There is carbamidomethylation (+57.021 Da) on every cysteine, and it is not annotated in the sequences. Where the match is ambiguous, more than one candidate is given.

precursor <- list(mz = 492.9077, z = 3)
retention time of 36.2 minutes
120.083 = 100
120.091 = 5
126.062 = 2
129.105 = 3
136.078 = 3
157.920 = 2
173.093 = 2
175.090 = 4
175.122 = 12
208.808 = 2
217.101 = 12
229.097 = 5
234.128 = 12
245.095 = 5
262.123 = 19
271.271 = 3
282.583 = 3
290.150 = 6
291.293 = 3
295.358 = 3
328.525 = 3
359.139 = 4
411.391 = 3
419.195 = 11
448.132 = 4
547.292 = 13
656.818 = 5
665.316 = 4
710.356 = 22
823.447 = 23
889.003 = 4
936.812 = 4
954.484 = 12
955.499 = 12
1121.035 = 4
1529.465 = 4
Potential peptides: {"FNNFMLYKEDR": "very high, 99%"}
Modified residues: none
Calculated mass: 1475.6867 Da
Neutral mass: 1475.701 Da
Peak annotations: F immonium (120.083), Y immonium (136.078), y1 (175.122), int. NN (229.097), a2 (234.128), b2-17 (245.095), b2 (262.123), y2 (290.150), b3-17 (359.139), y3 (419.195), y4 (547.292), y10-17(2+) (656.818), y5 (710.356), y6 (823.447), y7 (954.484)

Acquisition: The sample was obtained from Homo sapiens. Protein cleavage by trypsin. The fragments were produced by HCD.